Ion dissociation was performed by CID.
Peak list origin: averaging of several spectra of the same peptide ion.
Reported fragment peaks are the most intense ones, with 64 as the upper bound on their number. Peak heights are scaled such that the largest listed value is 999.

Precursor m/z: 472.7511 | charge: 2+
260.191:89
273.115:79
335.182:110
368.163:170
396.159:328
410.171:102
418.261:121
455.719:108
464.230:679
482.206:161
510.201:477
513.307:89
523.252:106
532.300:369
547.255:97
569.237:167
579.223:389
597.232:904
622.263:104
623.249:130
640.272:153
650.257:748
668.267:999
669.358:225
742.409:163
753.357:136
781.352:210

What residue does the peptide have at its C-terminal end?
Lysine, K.

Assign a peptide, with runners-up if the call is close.
QFHNSAIK, secure, 99%

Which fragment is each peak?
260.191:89 y2
273.115:79 internal-NSA
335.182:110 y6(2+)
368.163:170 ?
396.159:328 b3-NH3
410.171:102 internal-HNSA
418.261:121 y4
455.719:108 ?
464.230:679 precursor-NH3(2+)
482.206:161 ?
510.201:477 b4-NH3
513.307:89 ?
523.252:106 ?
532.300:369 y5
547.255:97 ?
569.237:167 ?
579.223:389 ?
597.232:904 b5-NH3
622.263:104 ?
623.249:130 ?
640.272:153 ?
650.257:748 ?
668.267:999 b6-NH3
669.358:225 y6
742.409:163 ?
753.357:136 ?
781.352:210 b7-NH3

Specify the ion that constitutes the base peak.
The signal at m/z 668.267 is annotated b6-NH3: the first 6 residues (QFHNSA), charge 1+ after loss of ammonia.